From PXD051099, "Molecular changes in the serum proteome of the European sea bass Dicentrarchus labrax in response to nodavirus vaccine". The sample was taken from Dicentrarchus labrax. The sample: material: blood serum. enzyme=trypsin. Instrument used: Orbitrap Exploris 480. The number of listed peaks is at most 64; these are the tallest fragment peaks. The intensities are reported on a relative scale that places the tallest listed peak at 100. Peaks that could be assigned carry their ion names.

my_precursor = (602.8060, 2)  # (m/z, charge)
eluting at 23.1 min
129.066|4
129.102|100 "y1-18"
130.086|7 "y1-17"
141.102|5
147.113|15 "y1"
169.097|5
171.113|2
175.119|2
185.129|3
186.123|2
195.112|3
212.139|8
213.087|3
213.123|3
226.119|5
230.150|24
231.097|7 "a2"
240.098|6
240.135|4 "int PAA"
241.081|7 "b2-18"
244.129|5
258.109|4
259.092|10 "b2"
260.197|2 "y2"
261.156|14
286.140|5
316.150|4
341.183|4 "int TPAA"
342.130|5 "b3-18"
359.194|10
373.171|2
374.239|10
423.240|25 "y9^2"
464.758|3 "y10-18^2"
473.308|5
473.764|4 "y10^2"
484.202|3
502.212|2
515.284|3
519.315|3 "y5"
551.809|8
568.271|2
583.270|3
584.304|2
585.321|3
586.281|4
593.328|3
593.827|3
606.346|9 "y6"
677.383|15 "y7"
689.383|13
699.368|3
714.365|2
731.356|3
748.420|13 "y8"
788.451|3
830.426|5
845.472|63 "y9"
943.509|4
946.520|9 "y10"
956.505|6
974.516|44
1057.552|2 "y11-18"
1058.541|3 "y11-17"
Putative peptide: EQ[+0.9840]TPAASSTAIK
Confidence: 98%
Also possible: none found
Molecular formula: C50H85N13O21 | Precursor error: -0.7 ppm | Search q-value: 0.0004 | Observed mass: 1203.597 Da